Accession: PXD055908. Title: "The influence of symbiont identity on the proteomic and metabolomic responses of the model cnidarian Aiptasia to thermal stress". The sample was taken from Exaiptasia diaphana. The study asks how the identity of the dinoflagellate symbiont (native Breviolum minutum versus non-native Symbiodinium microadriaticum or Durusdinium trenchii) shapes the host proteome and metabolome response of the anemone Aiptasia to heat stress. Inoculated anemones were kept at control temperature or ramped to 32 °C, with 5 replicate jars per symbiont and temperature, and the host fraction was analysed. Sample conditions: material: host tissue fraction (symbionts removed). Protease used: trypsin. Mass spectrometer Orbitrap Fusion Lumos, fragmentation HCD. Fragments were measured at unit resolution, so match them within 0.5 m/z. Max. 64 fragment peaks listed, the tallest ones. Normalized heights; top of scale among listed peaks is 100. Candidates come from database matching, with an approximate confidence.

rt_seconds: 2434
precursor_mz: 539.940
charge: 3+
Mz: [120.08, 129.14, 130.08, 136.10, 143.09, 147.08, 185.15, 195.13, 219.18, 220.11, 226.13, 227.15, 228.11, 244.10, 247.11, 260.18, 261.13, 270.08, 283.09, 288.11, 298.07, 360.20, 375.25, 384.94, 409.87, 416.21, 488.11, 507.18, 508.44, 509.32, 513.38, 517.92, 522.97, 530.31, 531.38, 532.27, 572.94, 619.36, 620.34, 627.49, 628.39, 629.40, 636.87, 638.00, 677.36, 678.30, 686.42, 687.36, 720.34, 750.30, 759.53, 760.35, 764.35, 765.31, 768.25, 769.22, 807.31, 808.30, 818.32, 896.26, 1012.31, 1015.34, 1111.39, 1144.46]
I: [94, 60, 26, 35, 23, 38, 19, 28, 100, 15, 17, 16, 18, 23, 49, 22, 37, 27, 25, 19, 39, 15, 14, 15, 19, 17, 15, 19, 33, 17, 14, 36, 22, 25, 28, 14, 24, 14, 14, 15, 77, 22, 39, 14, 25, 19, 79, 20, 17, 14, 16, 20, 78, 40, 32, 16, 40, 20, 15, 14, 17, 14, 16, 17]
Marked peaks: 147.08 = y1 +K, 261.13 = y2 +N, 360.20 = y3 +V, 507.18 = y4 +F, 750.30 = y6 +D[+57.0215]A, 1015.34 = y9 +GAH, 508.44 = y9 2+, 1144.46 = y10 +E, 572.94 = y10 2+, 636.87 = y11 2+ +Q, 686.42 = y12 2+ +V, 760.35 = y13 2+ +F, 247.11 = b2 +VF, 1111.39 = b10, 129.14 = y1-H2O, 244.10 = y2-NH3, 219.18 = a2, 120.08 = immonium F
Match: VFVQEGAHD[+57.0215]AFVNK
Reliability: 0.60
Also possible: VFVQEGAH[+57.0215]DAFVNK, 0.15